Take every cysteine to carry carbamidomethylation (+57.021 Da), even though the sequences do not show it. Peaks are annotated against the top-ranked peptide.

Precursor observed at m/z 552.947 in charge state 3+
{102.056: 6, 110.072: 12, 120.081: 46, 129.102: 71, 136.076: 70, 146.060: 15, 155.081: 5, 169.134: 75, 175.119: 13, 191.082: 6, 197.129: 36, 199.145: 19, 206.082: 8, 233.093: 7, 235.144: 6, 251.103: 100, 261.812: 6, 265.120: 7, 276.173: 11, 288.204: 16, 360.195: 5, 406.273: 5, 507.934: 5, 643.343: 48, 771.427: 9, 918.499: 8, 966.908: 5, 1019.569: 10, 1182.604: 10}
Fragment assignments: 102.056 = imm(E), 120.081 = imm(F), 136.076 = imm(Y), 169.134 = internal-PV-CO, 175.119 = y(1), 197.129 = internal-PV, 251.103 = a(2), 265.120 = internal-YT, 276.173 = internal-FK, 288.204 = y(2), 360.195 = internal-YPV, 643.343 = y(5), 771.427 = y(6), 918.499 = y(7), 1019.569 = y(8), 1182.604 = y(9)
Likeliest peptide: DYPVYTFKPEELR
Reliability: 0.99
Modifications: none
Bond coverage: 7 of 12
Source protein: Conserved hypothetical transmembrane protein (H16_B2538, Q0JY54)
Position in protein: 147-159
Organism: Cupriavidus necator
Neutral mass: 1655.819 Da
Stretches of unproven order: D1-V4, P9-E11

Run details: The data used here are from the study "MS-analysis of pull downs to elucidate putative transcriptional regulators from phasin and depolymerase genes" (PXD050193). The material is from Cupriavidus necator H16. Sample conditions: strain: Re2058/pCB113 (derived from H16); material: promoter pull-down eluate from crude protein extract; medium: mineral salts medium with canola oil and urea; treatment: promoter DNA pull-down. The protease used was trypsin. Measurements were performed with Q Exactive HF as the instrument. Peaks come from MaxQuant's processed lists, in which most multiply charged fragments are given as 1+.